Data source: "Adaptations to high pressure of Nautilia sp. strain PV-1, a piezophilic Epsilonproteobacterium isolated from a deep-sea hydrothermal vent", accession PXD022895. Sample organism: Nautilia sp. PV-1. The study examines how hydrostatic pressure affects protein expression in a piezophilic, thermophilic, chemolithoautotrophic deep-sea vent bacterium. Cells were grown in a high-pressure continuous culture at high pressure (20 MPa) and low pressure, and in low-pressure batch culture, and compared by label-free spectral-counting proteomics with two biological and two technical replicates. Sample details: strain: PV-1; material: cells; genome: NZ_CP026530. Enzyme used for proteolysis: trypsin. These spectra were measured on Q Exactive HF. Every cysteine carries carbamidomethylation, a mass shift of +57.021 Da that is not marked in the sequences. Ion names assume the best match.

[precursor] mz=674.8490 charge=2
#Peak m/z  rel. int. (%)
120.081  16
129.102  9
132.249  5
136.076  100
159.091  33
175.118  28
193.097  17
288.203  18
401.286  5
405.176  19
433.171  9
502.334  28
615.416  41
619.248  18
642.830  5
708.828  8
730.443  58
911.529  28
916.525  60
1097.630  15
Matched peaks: 175.118: y1+ +R, 288.203: y2+ +I, 401.286: y3+ +L, 502.334: y4+ +T, 615.416: y5+ +L, 730.443: y6+ +D, 916.525: y7+ +W, 433.171: b4+, 619.248: b5+ +W, 405.176: a4+, 136.076: immonium Y, 159.091: immonium W
Shortlist:
1. [Gln->pyro-Glu]-QTGYWDLTLIR | confident
Modified residues: cyclisation to pyroglutamate on the N-terminus | Chemical formula: C63H93N15O18 | Error: +0.8 ppm | Bonds covered: 7 of 10 | Measured neutral mass: 1347.683 Da